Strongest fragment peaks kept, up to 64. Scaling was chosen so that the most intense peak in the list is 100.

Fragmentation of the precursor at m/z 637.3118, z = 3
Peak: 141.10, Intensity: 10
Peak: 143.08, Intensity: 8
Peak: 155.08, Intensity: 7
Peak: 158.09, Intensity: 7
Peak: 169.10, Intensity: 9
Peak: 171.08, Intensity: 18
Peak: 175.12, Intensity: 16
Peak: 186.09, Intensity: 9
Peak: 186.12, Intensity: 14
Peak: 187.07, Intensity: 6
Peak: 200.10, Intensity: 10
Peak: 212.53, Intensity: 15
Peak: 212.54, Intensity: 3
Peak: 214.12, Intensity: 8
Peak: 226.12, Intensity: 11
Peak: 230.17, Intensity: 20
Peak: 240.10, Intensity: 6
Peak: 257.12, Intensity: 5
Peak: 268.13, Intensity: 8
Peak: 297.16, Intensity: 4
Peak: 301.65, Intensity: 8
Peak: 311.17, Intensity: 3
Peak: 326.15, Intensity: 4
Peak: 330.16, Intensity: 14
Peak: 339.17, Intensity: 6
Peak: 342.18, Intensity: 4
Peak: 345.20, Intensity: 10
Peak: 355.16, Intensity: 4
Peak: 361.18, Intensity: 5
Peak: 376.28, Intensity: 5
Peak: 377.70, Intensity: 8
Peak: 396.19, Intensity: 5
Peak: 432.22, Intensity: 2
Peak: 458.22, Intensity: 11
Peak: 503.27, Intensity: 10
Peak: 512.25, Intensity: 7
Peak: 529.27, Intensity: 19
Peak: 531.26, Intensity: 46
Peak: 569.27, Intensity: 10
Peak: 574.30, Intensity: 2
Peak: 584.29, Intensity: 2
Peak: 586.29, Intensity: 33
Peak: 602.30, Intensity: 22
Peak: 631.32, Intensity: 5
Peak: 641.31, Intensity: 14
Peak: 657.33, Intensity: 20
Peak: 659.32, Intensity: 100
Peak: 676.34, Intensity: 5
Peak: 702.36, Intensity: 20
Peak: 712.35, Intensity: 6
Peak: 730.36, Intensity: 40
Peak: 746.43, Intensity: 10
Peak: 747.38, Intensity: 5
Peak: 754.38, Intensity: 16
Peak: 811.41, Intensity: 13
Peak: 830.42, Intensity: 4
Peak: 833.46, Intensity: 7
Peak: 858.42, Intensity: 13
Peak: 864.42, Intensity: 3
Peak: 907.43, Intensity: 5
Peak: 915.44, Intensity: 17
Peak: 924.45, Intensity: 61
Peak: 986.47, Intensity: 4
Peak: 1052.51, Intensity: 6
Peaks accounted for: 175.12 = y(1) +R; 361.18 = y(3) +GE; 432.22 = y(4) +A; 529.27 = y(5) +P; 586.29 = y(6) +G; 657.33 = y(7) +A; 754.38 = y(8) +P; 377.70 = y(8) 2+; 811.41 = y(9) +G; 924.45 = y(10) +P(ox); 1052.51 = y(12) +GA; 345.20 = b(1) +(tmt)-D; 531.26 = b(3) +GE; 602.30 = b(4) +A; 659.32 = b(5) +G; 730.36 = b(6) +A; 858.42 = b(7) +Q; 915.44 = b(8) +G; 986.47 = b(9) +A; 158.09 = y(1)-NH3; 512.25 = y(5)-NH3; 569.27 = y(6)-NH3; 907.43 = y(10)-NH3; 584.29 = b(4)-H2O; 641.31 = b(5)-H2O; 712.35 = b(6)-H2O; 503.27 = a(3); 574.30 = a(4); 631.32 = a(5); 702.36 = a(6); 830.42 = a(7); 141.10 = int PA-CO; 143.08 = int P(ox)G-CO; 155.08 = int GP; 169.10 = int PA; 171.08 = int P(ox)G; 186.09 = int QG; 187.07 = int GE; 200.10 = int AQ; 226.12 = int GPA; 257.12 = int GAQ; 268.13 = int P(ox)GP; 297.16 = int AGPA; 339.17 = int AP(ox)GP; 355.16 = int PAGE; 396.19 = int P(ox)GPAG; 230.17 = cleaved tag
Candidate: (tmt)-DGEAGAQGAP(ox)GPAGPAGER - 0.90
Formula: C75[13C]4H125N24[15N]O30; Theoretical neutral mass: 1908.9129 Da; Explained intensity: 85%; Protein: Collagen alpha-1(I) chain (Col1a1, P11087); Residues: 602-620; Protein's organism: Mus musculus

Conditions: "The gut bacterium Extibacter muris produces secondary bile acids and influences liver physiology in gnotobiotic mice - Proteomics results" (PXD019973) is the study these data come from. The sample was obtained from Mus musculus. Enzymatic digestion was performed using trypsin. The data come from Q Exactive HF.